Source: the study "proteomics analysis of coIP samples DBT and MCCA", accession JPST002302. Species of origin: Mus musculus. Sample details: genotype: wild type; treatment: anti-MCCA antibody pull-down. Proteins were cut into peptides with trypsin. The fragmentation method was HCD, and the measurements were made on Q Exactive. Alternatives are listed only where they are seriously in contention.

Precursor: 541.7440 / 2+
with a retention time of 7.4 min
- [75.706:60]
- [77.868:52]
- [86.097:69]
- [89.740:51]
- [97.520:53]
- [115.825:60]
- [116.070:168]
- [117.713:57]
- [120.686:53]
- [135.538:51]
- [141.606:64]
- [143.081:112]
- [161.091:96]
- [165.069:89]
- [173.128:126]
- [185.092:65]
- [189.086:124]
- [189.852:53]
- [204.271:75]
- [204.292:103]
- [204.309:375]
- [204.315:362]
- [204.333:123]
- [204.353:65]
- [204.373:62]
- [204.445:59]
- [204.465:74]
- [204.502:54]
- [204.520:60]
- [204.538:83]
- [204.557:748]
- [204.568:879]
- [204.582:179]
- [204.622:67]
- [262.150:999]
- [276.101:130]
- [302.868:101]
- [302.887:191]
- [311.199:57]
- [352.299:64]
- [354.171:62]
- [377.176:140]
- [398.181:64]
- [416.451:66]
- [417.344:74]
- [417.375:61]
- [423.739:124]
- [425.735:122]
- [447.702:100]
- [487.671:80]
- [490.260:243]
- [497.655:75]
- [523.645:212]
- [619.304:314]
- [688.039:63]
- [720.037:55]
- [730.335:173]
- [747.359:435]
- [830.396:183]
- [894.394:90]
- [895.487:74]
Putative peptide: STM(ox)QELN(deam)SR
Confidence: high, 99%
Formula: C41H71N13O19S
Calculated mass: 1081.4710 Da
Intensity explained: 33%
Bond coverage: 6 of 8
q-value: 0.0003
Organism: Homo sapiens
Assigned peaks: 86.097 (imm(L/I)), 161.091 (a2), 189.086 (b2), 262.150 (y2), 377.176 (y3), 447.702 (y7²⁺), 490.260 (y4), 619.304 (y5), 730.335 (y6-NH3), 747.359 (y6), 830.396 (y7-CH4SO), 894.394 (y7)